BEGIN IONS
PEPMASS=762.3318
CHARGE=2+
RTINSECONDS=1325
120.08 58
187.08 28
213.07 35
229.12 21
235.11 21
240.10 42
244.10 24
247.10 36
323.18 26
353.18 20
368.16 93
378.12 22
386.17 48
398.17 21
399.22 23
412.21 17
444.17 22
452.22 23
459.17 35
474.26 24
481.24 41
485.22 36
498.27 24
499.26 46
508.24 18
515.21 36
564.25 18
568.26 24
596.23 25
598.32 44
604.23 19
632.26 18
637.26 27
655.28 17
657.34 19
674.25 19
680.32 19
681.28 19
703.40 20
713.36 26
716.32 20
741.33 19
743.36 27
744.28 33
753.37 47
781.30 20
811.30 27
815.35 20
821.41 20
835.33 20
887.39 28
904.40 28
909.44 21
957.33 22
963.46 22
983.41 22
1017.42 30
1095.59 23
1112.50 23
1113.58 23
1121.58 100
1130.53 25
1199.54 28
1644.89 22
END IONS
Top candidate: EQQLVDCAQDFNN
Probability: 99%
Mods: none
Theoretical neutral mass: 1522.6358 Da
Precursor mass error: +8.7 ppm
Cleavages seen: 6 of 12
Protein: Pro-cathepsin H (CTSH, P09668)
Position in protein: 166-178
Measured neutral mass: 1522.649 Da
Order taken from the database: E1-Q3, C7-A8, Q9-F11
Ions assigned:
| m/z | ion |
|---|---|
| 120.08 | immonium F |
| 240.10 | b2-H2O |
| 247.10 | y2 |
| 368.16 | b3-H2O |
| 386.17 | b3 |
| 481.24 | b4-H2O |
| 499.26 | b4 |
| 598.32 | b5 |
| 637.26 | y5 |
| 713.36 | b6 |
| 811.30 | y7 |
| 887.39 | b8 |
| 1112.50 | b10-H2O |

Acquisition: This sample is of Homo sapiens origin. Sample details: run type: fraction series; strain: IHW09063; material: HLA-homozygous B lymphoblastoid cells; medium: RPMI with 15% fetal bovine serum and sodium pyruvate; extract: HLA-DQ-bound peptides (SPVL3 antibody affinity eluate); fraction: RP-HPLC fraction 20. Which protease was used? None; the peptides were measured undigested. What were the spectra measured on? TripleTOF 5600.